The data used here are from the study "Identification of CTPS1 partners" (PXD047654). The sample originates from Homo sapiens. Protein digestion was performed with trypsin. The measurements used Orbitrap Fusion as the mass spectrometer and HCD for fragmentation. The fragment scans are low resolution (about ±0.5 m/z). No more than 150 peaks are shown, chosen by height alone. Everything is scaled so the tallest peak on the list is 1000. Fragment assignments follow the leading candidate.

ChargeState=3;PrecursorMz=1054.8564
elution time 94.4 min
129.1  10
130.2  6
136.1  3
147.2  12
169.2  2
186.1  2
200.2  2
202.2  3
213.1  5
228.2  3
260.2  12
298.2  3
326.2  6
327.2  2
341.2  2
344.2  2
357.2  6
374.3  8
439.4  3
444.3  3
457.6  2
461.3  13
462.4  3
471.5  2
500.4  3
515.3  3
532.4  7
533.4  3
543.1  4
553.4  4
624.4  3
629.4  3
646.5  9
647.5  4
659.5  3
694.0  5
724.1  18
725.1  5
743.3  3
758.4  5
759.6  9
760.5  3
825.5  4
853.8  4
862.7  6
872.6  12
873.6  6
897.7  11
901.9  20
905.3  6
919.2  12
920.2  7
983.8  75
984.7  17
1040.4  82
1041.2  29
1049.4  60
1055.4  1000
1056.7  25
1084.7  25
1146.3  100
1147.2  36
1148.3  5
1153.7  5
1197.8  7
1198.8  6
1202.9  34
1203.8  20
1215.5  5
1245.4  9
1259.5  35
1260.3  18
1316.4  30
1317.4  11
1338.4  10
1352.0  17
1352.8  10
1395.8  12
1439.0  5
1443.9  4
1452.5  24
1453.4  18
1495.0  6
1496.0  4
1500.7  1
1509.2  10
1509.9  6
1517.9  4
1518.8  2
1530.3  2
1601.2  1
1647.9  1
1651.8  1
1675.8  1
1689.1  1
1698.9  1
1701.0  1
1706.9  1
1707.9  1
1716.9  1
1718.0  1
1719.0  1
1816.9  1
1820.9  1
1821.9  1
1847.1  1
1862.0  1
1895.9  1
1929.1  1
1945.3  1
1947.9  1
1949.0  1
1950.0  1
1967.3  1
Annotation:
mz,ion
147.2,y1 +K
260.2,y2 +L
374.3,y3 +N
461.3,y4 +S
532.4,y5 +A
646.5,y6 +N
759.6,y7 +L
872.6,y8 +I
1084.7,y10 +PD
543.1,y10^2
1197.8,y11 +I
1716.9,y16
897.7,y23^3
213.1,b2 +[Gln->pyro-Glu]-QT
344.2,b3 +M
758.4,b6 +ERE
659.5,b10^2
724.1,b11^2 +E
862.7,b14^2 +GYG
919.2,b15^2 +L
983.8,b16^2 +E
1040.4,b17^2 +I
1146.3,b19^2 +PD
1202.9,b20^2 +I
1259.5,b21^2 +L
1316.4,b22^2 +N
1352.0,b23^2 +A
901.9,b23^3
1452.5,b25^2 +SN
1509.2,b26^2 +L
129.1,y1-H2O
357.2,y3-NH3
444.3,y4-NH3
515.3,y5-NH3
326.2,b3-H2O
1153.7,b9-NH3
136.1,imm. Y
462.4,y4+i
533.4,y5+i
647.5,y6+i
760.5,y7+i
873.6,y8+i
1198.8,y11+i
1718.0,y16+i
Proposed sequence: [Gln->pyro-Glu]-QTMERERQQFEGYGLEIPDILNASNLK
Assignment confidence: confident, 99%
PTMs: cyclisation to pyroglutamate on the N-terminus; Mass error: +0.7 ppm; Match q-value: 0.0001; Protein match: Translation machinery-associated protein 16 (TMA16, Q96EY4); Measured neutral mass: 3161.547 Da; Order not shown by the fragments: Q1-T2, R5-E6, R7-F10, G12-G14, P18-D19